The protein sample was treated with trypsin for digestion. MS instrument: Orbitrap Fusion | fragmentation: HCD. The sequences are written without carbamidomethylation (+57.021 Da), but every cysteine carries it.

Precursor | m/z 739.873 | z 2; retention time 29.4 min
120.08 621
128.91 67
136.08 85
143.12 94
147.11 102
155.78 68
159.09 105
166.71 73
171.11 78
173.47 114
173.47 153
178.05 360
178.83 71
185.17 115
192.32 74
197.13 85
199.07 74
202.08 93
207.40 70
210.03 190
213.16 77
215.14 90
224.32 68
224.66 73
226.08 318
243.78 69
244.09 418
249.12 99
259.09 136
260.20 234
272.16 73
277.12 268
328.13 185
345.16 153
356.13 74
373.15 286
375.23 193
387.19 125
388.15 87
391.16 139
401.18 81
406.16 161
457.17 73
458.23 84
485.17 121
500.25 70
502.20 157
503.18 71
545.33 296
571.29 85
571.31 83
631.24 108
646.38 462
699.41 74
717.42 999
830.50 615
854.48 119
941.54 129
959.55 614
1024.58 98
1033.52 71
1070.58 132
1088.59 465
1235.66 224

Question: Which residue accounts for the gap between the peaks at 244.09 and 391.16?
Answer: The step is 147.07; phenylalanine (F) has residue mass 147.07 and matches it.

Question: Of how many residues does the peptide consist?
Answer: The peptide has 13 residues.

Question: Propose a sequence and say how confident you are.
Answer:
  ENFEEIATGLDLK (confidence 0.99)

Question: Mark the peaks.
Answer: 147.11 is y1; 260.20 is y2; 375.23 is y3; 545.33 is y5; 646.38 is y6; 717.42 is y7; 830.50 is y8; 959.55 is y9; 1088.59 is y10; 1235.66 is y11; 244.09 is b2; 391.16 is b3; 699.41 is y7-H2O; 941.54 is y9-H2O; 1070.58 is y10-H2O; 226.08 is b2-H2O; 373.15 is b3-H2O; 502.20 is b4-H2O; 503.18 is b4-NH3; 631.24 is b5-H2O; 143.12 is internal GL-CO; 171.11 is internal GL; 249.12 is internal FE-CO; 259.09 is internal EE; 272.16 is internal TGL; 277.12 is internal FE; 387.19 is internal TGLD; 388.15 is internal FEE-H2O; 406.16 is internal FEE; 120.08 is F immonium

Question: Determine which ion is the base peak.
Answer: At m/z 717.42 the ion is y7, which denotes the last 7 residues (ATGLDLK), charge 1+.

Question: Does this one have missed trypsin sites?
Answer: None.

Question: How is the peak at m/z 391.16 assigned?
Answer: m/z: 391.16 | Ion: b3 | Description: the first 3 residues (ENF), charge 1+

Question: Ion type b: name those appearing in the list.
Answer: b2 and b3.